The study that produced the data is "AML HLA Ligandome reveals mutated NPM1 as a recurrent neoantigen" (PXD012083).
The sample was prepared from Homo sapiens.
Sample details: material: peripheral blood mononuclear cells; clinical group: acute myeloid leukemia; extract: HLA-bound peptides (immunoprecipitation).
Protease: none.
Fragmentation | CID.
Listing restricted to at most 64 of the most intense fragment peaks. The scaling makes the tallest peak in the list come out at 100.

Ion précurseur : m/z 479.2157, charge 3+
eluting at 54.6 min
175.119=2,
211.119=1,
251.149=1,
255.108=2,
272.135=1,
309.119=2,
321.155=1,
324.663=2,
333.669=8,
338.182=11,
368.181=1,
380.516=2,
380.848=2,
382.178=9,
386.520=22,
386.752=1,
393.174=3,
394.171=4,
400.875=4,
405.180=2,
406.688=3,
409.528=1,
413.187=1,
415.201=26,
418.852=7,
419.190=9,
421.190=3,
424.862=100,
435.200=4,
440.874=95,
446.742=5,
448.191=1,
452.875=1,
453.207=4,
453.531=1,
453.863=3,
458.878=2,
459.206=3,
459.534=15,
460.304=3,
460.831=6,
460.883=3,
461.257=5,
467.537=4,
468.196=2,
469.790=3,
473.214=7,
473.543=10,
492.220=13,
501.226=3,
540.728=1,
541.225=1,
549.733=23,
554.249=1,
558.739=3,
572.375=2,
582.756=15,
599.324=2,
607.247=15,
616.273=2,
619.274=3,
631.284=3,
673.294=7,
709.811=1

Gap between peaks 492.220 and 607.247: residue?
A difference of 115.027 is observed; it matches aspartate (D), residue mass 115.027.

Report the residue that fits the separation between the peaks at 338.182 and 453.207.
The gap is 115.025, which matches aspartate (D), residue mass 115.027.

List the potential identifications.
DRGYDRGYDRY
Conf.: almost certain
Close rivals: none

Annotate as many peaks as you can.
{"338.182": "y2", "453.207": "y3", "616.273": "y4", "673.294": "y5", "415.201": "y6 2+", "554.249": "y8 2+", "582.756": "y9 2+", "440.874": "y10 3+", "272.135": "b2", "492.220": "b4", "607.247": "b5", "382.178": "b6 2+", "549.733": "b9 2+", "321.155": "y2-NH3", "435.200": "y3-H2O", "406.688": "y6-NH3 2+", "255.108": "b2-NH3", "540.728": "b9-H2O 2+", "541.225": "b9-NH3 2+", "619.274": "b10-NH3 2+", "473.214": "precursor-H2O 3+", "473.543": "precursor-NH3 3+"}